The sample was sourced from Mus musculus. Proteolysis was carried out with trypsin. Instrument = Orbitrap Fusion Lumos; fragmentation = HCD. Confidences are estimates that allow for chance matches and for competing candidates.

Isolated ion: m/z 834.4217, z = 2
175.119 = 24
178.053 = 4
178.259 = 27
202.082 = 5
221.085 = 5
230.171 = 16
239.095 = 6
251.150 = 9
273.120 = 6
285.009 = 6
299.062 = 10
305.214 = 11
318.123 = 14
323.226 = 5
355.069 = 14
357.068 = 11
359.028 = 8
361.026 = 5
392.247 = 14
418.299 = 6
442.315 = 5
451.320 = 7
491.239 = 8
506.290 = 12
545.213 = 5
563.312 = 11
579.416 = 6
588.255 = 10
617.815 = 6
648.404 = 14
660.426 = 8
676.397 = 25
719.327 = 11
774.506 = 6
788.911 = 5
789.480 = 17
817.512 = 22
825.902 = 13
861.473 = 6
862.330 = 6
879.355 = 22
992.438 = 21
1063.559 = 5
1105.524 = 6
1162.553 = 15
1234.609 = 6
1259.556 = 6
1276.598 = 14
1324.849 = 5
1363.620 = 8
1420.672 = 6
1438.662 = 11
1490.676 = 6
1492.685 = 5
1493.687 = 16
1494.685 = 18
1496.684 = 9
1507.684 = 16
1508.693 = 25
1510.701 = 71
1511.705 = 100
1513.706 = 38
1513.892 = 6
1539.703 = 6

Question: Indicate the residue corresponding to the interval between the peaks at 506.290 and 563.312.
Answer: The separation is 57.022, consistent with glycine (G) at residue mass 57.021.

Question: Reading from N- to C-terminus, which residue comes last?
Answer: Arginine, symbol R.

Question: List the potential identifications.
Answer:
  [+304.2071]-SNGLIC[+57.0215]GGNGVC[+57.0215]R | 0.99

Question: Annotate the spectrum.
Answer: 175.119 y1, 305.214 whole tag, 318.123 y2-NH3, 392.247 b1, 491.239 y4, 506.290 b2, 563.312 b3, 588.255 y5-NH3, 648.404 a4, 676.397 b4, 719.327 y7, 789.480 b5, 825.902 prec-NH3(2+), 862.330 y8-NH3, 879.355 y8, 992.438 y9, 1063.559 b8, 1105.524 y10, 1162.553 y11, 1234.609 b10, 1259.556 y12-NH3, 1276.598 y12

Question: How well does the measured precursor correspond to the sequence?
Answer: By calculation the m/z is 834.4175, which means an error of +5.1 ppm.

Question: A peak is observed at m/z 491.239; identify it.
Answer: m/z 491.239 represents y4, namely the last 4 residues (GVCR), charge 1+.

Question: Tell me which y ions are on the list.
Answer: y1, y4, y7, y8, y9, y10, y11 and y12.

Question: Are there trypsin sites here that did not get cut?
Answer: It has none.